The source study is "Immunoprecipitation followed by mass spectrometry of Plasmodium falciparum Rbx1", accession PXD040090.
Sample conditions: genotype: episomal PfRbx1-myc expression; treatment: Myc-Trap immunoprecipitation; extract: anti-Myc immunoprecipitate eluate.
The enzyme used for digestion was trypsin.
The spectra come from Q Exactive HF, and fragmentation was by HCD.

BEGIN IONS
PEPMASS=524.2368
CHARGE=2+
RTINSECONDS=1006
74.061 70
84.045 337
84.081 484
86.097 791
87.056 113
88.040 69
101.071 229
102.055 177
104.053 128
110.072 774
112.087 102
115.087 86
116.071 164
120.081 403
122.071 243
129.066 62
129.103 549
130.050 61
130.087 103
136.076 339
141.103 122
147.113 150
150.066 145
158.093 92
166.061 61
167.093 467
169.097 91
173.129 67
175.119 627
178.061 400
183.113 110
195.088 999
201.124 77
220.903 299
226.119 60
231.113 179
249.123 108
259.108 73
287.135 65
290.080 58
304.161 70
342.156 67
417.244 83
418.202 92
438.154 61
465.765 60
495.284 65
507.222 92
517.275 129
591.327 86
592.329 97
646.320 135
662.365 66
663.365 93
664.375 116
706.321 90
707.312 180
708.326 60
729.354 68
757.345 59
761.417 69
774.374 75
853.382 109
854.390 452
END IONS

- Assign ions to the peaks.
  84.045,imm E-H2O
86.097,imm L/I
102.055,imm E
110.072,imm H
112.087,imm R-NH3
120.081,imm F
158.093,y1-NH3
167.093,a2
175.119,y1
195.088,b2
287.135,y2-NH3
304.161,y2
342.156,b3
417.244,y3
706.321,y5
853.382,y6

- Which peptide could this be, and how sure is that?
  GHFC[Carbamidomethyl]ELER
Chance of being right: 98%